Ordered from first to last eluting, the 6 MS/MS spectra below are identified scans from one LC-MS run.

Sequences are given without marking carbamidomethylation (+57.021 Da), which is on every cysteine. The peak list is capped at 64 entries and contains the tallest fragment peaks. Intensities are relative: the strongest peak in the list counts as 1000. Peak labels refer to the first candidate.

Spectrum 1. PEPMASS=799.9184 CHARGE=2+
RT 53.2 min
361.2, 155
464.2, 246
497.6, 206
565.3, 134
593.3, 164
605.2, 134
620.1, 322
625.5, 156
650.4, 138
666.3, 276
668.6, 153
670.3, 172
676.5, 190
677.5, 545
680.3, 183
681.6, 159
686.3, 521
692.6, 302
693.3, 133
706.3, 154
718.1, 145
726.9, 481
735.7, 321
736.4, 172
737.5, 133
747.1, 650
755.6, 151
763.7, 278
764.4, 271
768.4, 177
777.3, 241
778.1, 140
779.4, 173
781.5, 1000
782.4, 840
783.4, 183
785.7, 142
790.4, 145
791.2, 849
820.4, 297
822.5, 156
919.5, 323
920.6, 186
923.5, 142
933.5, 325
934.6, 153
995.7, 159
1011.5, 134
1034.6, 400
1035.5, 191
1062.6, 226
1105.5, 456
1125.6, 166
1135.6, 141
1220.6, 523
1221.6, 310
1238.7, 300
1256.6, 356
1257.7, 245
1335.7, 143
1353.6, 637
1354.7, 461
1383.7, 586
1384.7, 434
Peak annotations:
y3 361.2
b6 666.3
y6 676.5
b13 2+ or y13-H2O 2+ 677.5
y13 2+ 686.3
b7-NH3 706.3
b14 2+ or y14-H2O 2+ 726.9
y14 2+ 735.7
y7 777.3
precursor-H2O 2+ 791.2
b8 822.5
b9 923.5
y9 933.5
y9 M+1 934.6
y10 1062.6
b11 1125.6
b12-H2O 1220.6
b12-H2O M+1 1221.6
b12 1238.7
y12 1256.6
y12 M+1 1257.7
b13-H2O 1335.7
b13 1353.6
b13 M+1 1354.7
Proposed peptide: KVDGHEGVTAMIDVK
Conf.: 0.90
Other contenders: none found
Modifications: none
Taxon: Bacillus subtilis
Observed mass: 1597.822 Da
Order not fixed by the main ion series: G4-H5, G7-V8, A10-M11, V14-K15

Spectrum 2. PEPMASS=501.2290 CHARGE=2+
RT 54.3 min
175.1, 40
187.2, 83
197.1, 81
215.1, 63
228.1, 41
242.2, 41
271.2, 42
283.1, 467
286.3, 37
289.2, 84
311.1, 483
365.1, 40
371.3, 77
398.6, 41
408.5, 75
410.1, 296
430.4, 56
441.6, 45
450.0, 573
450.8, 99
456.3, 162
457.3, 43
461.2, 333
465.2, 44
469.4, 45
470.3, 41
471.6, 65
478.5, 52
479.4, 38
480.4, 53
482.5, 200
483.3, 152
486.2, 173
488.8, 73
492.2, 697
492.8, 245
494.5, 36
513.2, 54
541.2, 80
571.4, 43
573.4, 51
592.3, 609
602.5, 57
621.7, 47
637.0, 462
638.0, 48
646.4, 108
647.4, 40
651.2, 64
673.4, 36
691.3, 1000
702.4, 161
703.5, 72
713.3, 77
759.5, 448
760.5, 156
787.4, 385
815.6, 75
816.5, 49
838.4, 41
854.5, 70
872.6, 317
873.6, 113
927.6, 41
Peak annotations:
y1 175.1
y2-H2O 271.2
a2 283.1
y2 289.2
b2 311.1
b3 410.1
y4 461.2
precursor-H2O 2+ 492.2
a4 513.2
b4 541.2
y5 592.3
y6-H2O 673.4
y6 691.3
b6 713.3
y7 838.4
Proposed peptide: YFVMGDNR
Conf.: 0.99
Other contenders: none found
Modifications: none
Observed mass: 1000.443 Da
Order not fixed by the main ion series: G5-D6

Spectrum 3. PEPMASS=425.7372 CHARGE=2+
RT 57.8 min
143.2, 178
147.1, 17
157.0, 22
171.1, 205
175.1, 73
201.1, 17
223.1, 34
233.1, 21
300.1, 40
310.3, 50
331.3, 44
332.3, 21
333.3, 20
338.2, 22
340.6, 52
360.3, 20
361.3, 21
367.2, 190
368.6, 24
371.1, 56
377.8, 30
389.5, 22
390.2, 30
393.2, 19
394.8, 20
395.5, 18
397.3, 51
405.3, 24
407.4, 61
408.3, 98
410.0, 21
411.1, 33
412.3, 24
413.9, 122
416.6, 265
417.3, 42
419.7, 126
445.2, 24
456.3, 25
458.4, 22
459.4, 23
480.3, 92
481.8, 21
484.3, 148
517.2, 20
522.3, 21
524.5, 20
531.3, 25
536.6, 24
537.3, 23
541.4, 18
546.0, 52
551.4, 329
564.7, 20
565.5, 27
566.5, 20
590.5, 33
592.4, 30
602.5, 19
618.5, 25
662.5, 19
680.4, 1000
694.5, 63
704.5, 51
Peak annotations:
a2 143.2
y1 147.1
b2 171.1
b3 300.1
y2 310.3
y3 367.2
b4 371.1
precursor-H2O 2+ 416.6
y4 480.3
b5 484.3
y5 551.4
y6 680.4
Proposed peptide: GLEALGYK
Conf.: 0.99
Other contenders: none found
Modifications: none
Taxon: Bacillus subtilis
Observed mass: 849.460 Da
Order not fixed by the main ion series: G1-L2

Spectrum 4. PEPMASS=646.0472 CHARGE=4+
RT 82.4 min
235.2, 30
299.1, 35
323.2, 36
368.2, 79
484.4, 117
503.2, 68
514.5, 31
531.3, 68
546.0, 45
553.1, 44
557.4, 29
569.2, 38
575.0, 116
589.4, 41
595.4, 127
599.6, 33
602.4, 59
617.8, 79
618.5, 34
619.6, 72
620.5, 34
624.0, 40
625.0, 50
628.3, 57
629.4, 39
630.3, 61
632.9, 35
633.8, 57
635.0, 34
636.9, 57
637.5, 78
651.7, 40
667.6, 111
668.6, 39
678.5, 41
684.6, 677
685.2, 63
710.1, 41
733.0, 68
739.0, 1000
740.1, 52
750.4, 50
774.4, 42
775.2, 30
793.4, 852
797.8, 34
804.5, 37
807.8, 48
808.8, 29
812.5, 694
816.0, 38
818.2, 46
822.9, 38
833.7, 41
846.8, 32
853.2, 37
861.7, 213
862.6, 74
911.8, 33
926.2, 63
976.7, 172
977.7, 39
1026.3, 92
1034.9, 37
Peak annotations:
b3 368.2
y7 2+ 484.4
b4 531.3
y14 3+ 575.0
b5 630.3
y5 667.6
y5 M+1 668.6
y17 3+ 684.6
y18 3+ 739.0
y19 3+ 793.4
y6 804.5
b20 3+ or y20 3+ 812.5
y14 2+ 861.7
y16 2+ 976.7
y17 2+ 1026.3
Proposed peptide: FGYYVTESSEHNAEYHPYFIK
Conf.: 0.99
Other contenders: none found
Modifications: none
Taxon: Bacillus subtilis
Observed mass: 2580.160 Da
Order not fixed by the main ion series: F1-G2, T6-E7, S8-E14, P17-K21

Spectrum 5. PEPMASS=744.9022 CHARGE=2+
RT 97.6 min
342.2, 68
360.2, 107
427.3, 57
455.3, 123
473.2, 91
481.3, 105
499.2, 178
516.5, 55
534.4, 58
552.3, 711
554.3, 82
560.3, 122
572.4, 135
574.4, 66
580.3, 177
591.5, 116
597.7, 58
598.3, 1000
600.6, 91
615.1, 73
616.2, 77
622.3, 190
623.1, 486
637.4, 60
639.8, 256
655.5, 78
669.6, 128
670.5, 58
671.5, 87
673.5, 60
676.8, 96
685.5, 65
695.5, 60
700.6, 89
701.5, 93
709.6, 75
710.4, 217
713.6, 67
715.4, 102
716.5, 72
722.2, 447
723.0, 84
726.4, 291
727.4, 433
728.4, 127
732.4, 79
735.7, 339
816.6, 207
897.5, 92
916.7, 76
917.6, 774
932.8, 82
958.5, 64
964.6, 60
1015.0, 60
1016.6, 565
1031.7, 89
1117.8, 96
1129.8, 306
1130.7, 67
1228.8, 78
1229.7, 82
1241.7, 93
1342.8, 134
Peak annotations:
b3 360.2
b4-H2O 455.3
b4 473.2
b5-H2O 554.3
b5 572.4
y11 2+ 615.1
b6-H2O 655.5
y12-H2O 2+ 671.5
b6 673.5
y6 701.5
precursor-H2O 2+ 735.7
y7 816.6
y8 917.6
y9 1016.6
y10 1129.8
y11 1228.8
b11 1229.7
b12 1342.8
Proposed peptide: EMVIVTDDQVVIK
Conf.: 0.99
Other contenders: none found
Modifications: none
Taxon: Bacillus subtilis
Observed mass: 1487.790 Da
Order not fixed by the main ion series: E1-M2, D8-V11

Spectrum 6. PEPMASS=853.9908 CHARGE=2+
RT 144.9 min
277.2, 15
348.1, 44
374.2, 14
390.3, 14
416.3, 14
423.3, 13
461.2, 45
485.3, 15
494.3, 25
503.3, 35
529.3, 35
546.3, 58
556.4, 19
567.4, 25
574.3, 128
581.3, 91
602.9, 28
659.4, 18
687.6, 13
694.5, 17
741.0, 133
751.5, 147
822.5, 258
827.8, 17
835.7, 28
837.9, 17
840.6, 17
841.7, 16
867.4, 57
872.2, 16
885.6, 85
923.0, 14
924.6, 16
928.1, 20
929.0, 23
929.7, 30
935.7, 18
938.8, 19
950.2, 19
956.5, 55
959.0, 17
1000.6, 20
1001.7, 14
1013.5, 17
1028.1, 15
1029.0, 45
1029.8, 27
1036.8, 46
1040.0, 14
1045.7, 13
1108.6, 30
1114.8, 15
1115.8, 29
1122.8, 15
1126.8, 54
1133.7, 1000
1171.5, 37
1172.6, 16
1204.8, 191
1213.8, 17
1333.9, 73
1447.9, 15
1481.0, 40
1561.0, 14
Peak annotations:
y4 494.3
b4 503.3
a5 546.3
y11 2+ 567.4
b5 574.3
y5 581.3
y12 2+ 602.9
y14 2+ 741.0
y7 751.5
y8 822.5
b8-H2O 867.4
b8 885.6
b9 956.5
y10 1036.8
b11-H2O 1108.6
y11-H2O 1115.8
b11 1126.8
y11 1133.7
y12 1204.8
y13 1333.9
y14 1481.0
Proposed peptide: LLFEAPTIAGISAYLK
Conf.: 0.99
Other contenders: none found
Modifications: none
Taxon: Bacillus subtilis
Observed mass: 1705.967 Da
Order not fixed by the main ion series: T7-I8, G10-I11, A13-K16

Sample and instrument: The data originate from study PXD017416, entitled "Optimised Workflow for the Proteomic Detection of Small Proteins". Sample organism: Bacillus subtilis subsp. subtilis str. 168. Recorded for this sample: strain: 168 trp+; material: cells; extract: trypsin digest; method: LTQ Orbitrap Elite, CID. The enzyme used for digestion was trypsin. Fragment ions were generated by CID. Low-resolution MS/MS; allow 0.5 m/z on fragment masses.